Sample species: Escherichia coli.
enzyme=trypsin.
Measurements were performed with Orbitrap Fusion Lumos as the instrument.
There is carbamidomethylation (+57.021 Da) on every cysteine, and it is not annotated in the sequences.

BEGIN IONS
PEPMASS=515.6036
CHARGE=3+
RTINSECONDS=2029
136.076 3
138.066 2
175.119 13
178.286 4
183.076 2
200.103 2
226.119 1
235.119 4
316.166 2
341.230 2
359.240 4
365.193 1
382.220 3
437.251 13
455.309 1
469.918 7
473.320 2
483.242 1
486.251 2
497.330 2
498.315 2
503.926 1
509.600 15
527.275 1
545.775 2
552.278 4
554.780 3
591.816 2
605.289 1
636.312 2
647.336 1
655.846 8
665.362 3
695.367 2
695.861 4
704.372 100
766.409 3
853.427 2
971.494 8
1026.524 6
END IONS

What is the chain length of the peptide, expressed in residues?
The peptide is 12 residues long.

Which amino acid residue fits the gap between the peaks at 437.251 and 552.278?
The peaks are 115.027 apart, matching aspartate (D) with residue mass 115.027.

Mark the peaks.
mz,ion
704.372,y11 2+
509.600,precursor-H2O 3+
175.119,y1
437.251,y3
655.846,y10 2+
469.918,y11 3+
1026.524,y8
552.278,y4
235.119,b2
695.861,y11-NH3 2+
554.780,b9 2+
382.220,internal PQR
136.076,imm Y
766.409,y6
665.362,y5
545.775,b9-H2O 2+
695.367,y11-H2O 2+
636.312,b10 2+
591.816,y9 2+
226.119,internal PQ
647.336,y10-NH3 2+

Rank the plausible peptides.
HPQRPYTLDYVR
Match probability: 0.99
Also possible: none in contention